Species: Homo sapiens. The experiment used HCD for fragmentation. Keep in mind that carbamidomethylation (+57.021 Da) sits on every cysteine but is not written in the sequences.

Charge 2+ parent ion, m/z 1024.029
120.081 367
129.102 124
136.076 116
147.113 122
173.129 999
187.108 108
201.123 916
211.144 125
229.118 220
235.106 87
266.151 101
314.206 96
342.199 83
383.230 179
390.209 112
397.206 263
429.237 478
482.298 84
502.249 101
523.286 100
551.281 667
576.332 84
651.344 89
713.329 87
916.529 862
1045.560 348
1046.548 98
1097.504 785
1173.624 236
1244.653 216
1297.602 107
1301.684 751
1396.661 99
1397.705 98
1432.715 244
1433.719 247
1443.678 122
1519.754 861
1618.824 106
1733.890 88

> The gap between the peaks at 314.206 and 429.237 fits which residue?
Difference 115.031, in line with aspartate (D) (residue mass 115.027).

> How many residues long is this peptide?
The peptide is 19 residues long.

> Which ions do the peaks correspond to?
y5 576.332 | y8 916.529 | y9 1045.560 | y9 2+ 523.286 | y10 1173.624 | y11 1244.653 | y12 1301.684 | y12 2+ 651.344 | y13 1432.715 | y14 1519.754 | y15 1618.824 | b2 201.123 | b3 314.206 | b4 429.237 | b13-H2O 1297.602 | a2 173.129 | internal-VS 187.108 | internal-PL 211.144 | internal-LD 229.118 | internal-FS 235.106 | internal-ILD 342.199 | imm(F) 120.081 | y13 M+1 1433.719

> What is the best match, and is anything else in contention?
SILDVSMGAQEPSRPLFSL [0.99]

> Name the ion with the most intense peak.
At m/z 173.129: a2, corresponding to the first 2 residues (SI), charge 1+, minus CO.

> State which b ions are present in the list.
b2, b3 and b4.

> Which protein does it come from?
Tumor necrosis factor alpha-induced protein 2 (TNFAIP2, Q03169), residues 632 to 650.